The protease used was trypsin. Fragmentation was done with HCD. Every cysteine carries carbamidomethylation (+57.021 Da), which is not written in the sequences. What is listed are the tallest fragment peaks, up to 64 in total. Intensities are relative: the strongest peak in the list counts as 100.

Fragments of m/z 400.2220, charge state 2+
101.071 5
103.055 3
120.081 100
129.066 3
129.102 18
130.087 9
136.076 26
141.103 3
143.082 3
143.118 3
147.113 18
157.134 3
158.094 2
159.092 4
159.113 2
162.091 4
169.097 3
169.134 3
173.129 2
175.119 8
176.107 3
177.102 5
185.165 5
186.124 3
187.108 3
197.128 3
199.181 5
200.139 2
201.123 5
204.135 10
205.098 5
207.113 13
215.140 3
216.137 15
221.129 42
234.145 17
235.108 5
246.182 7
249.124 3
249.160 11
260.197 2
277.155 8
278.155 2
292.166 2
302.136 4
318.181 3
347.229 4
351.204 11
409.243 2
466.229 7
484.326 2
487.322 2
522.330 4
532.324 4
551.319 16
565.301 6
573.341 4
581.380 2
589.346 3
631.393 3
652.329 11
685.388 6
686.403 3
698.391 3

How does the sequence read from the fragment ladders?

The 2+ precursor at m/z 400.2220 corresponds to a neutral mass of 798.429 Da.

y ladder, read from the C-terminal end, beginning with water plus a proton (19.018):
y1 147.113: +128.095 = K
y2 234.145: +87.032 = S
y3 347.229: +113.084 = L/I
y5 551.319: +204.090 = a gap, perhaps F + G
y6 698.391: +147.072 = F
Intact peptide (MH+) less the final y ion: 101.05 = T

Combined: TF{204.090}LSK. These steps give only the mass of each gap. L = Leu or Ile.

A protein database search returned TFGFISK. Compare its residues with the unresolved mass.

GF accounts for the 204.090 gap (calc. 204.090).
Calculated mass 798.428 Da; observed 798.429 Da.

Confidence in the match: 0.95
Identified fragments: 120.081 = F immonium; 129.102 = y1-H2O; 130.087 = y1-NH3; 147.113 = y1; 173.129 = internal IS-CO; 177.102 = internal FG-CO; 201.123 = internal IS; 205.098 = internal FG; 216.137 = y2-H2O; 221.129 = a2; 234.145 = y2; 249.124 = b2; 318.181 = internal GFI; 347.229 = y3; 551.319 = y5; 698.391 = y6